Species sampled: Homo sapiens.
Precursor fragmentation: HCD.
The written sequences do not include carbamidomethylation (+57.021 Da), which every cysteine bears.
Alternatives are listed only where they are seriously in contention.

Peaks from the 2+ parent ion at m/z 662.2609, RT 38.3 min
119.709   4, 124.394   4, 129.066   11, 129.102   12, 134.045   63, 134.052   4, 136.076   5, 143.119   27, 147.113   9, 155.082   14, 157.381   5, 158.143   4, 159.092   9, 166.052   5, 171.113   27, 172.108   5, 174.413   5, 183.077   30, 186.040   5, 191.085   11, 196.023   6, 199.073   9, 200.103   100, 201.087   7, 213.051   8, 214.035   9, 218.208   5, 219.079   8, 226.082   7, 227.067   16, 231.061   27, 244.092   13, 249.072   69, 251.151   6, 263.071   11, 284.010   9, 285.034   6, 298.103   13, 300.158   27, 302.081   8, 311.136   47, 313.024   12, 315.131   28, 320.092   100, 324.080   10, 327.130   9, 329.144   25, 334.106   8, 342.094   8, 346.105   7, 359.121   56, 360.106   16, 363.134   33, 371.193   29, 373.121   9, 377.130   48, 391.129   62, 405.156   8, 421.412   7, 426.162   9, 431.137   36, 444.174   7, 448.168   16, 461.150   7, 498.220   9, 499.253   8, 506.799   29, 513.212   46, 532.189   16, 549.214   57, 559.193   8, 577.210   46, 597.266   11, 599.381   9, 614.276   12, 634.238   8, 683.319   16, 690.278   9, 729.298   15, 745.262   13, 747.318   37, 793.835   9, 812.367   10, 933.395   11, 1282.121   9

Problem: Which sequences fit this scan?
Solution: GDM(ox)AWGLEAQDD (confidence 99%)

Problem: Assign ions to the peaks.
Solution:
mz,ion
320.09,b3
200.10,int(AQ)
249.07,y2
134.05,y1
391.13,b4
549.21,a5
359.12,y3-18
377.13,y3
311.14,int(EAQ-18)
513.21,b5-64
577.21,b5
747.32,b7
431.14,y4-17
363.13,a4
183.08,int(EA-18)
371.19,int(GLEA)
315.13,int(AQD)
300.16,int(GLE)
231.06,y2-18
143.12,int(GL-28)
171.11,int(GL)
329.14,int(EAQ)
360.11,y3-17
448.17,y4
683.32,b7-64
729.30,b7-18
244.09,int(QD)
191.09,int(M(ox)A-28)
263.07,int(DM(ox))
933.40,y8
159.09,W immonium
327.13,b4-64
373.12,b4-18
559.19,b5-18
219.08,int(M(ox)A)
302.08,b3-18
334.11,int(DM(ox)A)
634.24,b6
201.09,int(EA)
444.17,int(EAQD)
172.11,int(AQ-28)